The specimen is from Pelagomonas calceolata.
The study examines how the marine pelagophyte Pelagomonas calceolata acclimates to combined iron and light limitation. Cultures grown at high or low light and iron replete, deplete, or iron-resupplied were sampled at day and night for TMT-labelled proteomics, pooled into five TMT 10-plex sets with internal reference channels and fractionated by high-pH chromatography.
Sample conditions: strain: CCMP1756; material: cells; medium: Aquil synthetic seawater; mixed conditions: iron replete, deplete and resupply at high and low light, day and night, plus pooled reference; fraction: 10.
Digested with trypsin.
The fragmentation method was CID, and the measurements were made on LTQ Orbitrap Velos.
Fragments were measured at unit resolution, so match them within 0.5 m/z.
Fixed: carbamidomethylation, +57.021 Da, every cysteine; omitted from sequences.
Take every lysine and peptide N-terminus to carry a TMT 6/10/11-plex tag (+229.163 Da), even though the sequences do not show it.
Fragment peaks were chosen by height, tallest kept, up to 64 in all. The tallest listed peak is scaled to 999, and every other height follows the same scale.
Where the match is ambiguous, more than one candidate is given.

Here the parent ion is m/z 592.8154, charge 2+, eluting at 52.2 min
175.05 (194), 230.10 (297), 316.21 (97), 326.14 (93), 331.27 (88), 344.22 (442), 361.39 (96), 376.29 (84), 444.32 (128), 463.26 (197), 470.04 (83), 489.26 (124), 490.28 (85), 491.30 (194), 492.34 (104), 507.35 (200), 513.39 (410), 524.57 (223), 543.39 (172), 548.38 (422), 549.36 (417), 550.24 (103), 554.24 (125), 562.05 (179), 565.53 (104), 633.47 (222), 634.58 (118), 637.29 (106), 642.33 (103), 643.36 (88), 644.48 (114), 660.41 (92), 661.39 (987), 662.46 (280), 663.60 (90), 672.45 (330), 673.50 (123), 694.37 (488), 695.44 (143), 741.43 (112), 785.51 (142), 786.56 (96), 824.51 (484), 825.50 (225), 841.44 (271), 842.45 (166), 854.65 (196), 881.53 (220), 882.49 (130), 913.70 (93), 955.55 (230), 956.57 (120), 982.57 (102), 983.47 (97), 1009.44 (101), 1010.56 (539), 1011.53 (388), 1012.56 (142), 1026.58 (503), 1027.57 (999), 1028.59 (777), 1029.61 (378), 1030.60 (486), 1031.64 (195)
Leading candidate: NFGLYGER (confidence 99%)
Elemental formula: C51[13C]4H82N13[15N]O15; Precursor mass error: -2.2 ppm; Intensity explained: 42%; Cleavages seen: 7 of 7; Organism: Pelagomonas calceolata; Measured neutral mass: 1183.616 Da
Labelled peaks:
mz,ion
175.05,y1
316.21,a1
344.22,b1
463.26,a2
491.30,b2
548.38,b3
633.47,a4
637.29,y5
644.48,b4-NH3
661.39,b4
662.46,b4 M+1
694.37,y6
695.44,y6 M+1
824.51,b5
825.50,b5 M+1
841.44,y7
842.45,y7 M+1
881.53,b6
882.49,b6 M+1
982.57,a7
1010.56,b7
1011.53,b7 M+1